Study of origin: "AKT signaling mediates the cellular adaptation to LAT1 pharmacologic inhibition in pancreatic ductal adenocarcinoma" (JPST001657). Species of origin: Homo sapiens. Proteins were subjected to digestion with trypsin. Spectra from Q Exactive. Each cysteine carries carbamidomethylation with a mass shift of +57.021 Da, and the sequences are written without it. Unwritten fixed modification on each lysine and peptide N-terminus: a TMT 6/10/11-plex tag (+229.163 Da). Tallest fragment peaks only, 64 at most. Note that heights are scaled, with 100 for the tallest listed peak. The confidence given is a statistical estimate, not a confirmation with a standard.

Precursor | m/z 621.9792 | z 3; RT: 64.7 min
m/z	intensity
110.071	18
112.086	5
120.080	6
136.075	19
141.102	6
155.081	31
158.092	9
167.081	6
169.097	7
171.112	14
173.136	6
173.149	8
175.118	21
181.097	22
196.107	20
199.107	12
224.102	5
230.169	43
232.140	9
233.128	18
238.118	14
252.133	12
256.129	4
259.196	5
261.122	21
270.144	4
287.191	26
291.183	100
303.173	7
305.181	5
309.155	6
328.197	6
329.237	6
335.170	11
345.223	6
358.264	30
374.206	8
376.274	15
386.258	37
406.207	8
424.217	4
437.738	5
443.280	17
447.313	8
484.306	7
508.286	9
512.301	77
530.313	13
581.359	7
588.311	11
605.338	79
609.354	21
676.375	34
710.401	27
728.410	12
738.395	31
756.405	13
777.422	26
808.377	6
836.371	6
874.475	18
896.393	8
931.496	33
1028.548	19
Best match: GVGS[Phospho]PEPGPTAPYLGR [0.99]
Modifications: phosphorylation on S4 | Monoisotopic mass: 1862.9131 Da | Explained intensity: 72% | Bond coverage: 13 of 15 | Protein match: Palmitoyltransferase ZDHHC5 (ZDHHC5, Q9C0B5) | Location: 618-633
Peak labels:
mz,ion
175.12,y1
232.14,y2
345.22,y3
508.29,y4
605.34,y5
303.17,y5^2
676.38,y6
777.42,y7
874.48,y8
437.74,y8^2
931.50,y9
1028.55,y10
287.19,b1
386.26,b2
443.28,b3
836.37,b6
158.09,y1-17
328.20,y3-17
588.31,y5-17
512.30,b4-98
609.35,b5-98
738.40,b6-98
259.20,a1
358.26,a2
808.38,a6
141.10,AP-28 internal
155.08,PG internal
169.10,AP internal
171.11,LG internal
181.10,PT-18 internal
199.11,PT internal
233.13,PY-28 internal
238.12,GPT-18 internal
252.13,PGP internal
256.13,GPT internal
261.12,PY internal
270.14,PTA internal
374.21,PYL internal
424.22,PGPTA internal
112.09,Imm-R-17
136.08,Imm-Y
230.17,whole tag